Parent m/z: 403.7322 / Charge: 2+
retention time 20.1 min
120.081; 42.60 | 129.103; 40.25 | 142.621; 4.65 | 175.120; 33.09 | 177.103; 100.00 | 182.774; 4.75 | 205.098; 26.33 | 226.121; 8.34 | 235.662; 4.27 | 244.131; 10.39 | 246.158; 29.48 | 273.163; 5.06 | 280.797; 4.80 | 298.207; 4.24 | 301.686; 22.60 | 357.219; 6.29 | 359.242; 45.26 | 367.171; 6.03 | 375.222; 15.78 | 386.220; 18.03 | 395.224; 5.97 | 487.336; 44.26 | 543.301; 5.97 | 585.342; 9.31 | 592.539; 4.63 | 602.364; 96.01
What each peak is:
175.120  y1 +R
246.158  y2 +A
359.242  y3 +I
487.336  y4 +K
602.364  y5 +D
301.686  y5 2+
375.222  y6 2+ +F
205.098  b2 +GF
235.662  y4-NH3 2+
585.342  y5-NH3
543.301  b5-H2O
177.103  a2
244.131  int(DK)
120.081  immonium F
Candidates:
* GFDKIAR | firm
Chemical formula: C36H59N11O10 | Monoisotopic mass: 805.4446 Da | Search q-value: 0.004 | Source protein: AsnC protein (DEACI_1966, A0A8S0WGX5) | Species: Acididesulfobacillus acetoxydans | Observed mass: 805.450 Da

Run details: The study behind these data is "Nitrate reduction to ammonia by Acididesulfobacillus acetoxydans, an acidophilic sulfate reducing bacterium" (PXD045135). This sample is of Acididesulfobacillus acetoxydans origin. The sample: strain: DSM 29876; material: cells; medium: anoxic basal medium with glycerol and yeast extract; time: mid-exponential phase; treatment: sulfate as electron acceptor (20 mM sulfate). Protease for the digest: trypsin. Spectra were recorded on Orbitrap Exploris 480 using HCD fragmentation.